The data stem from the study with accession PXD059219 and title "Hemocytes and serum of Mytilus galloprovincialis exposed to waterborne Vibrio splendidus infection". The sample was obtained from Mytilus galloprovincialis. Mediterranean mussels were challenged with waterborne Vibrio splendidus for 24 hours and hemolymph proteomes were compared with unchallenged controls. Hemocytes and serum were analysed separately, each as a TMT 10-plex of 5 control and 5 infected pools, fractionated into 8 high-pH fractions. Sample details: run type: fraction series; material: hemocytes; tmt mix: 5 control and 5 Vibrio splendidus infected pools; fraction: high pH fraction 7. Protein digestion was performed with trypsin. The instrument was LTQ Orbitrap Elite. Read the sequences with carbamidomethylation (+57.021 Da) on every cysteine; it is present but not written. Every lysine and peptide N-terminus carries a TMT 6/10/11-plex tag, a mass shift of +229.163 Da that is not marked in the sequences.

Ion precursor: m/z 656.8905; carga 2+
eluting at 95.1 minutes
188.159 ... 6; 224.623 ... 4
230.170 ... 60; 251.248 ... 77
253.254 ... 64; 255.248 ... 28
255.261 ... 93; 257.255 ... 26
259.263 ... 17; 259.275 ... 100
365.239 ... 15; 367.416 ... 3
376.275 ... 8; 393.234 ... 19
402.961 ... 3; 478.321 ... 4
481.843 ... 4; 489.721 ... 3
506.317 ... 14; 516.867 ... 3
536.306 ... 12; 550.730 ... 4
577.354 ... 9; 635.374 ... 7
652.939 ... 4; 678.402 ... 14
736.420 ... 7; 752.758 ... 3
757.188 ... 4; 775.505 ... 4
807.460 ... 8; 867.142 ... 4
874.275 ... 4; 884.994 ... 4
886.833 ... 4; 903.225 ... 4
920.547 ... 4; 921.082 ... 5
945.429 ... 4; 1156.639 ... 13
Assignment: YLATVCK, probability 99%
Modifications: only the fixed ones; Matched intensity: 27%; Bonds covered: 6 of 6; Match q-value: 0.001; Measured neutral mass: 1311.766 Da; Residues whose order the peaks leave open: none
Peaks accounted for: 230.17 = whole tag, 365.24 = a1, 376.28 = y1, 393.23 = b1, 478.32 = a2, 506.32 = b2, 536.31 = y2, 577.35 = b3, 635.37 = y3, 678.40 = b4, 736.42 = y4, 807.46 = y5, 920.55 = y6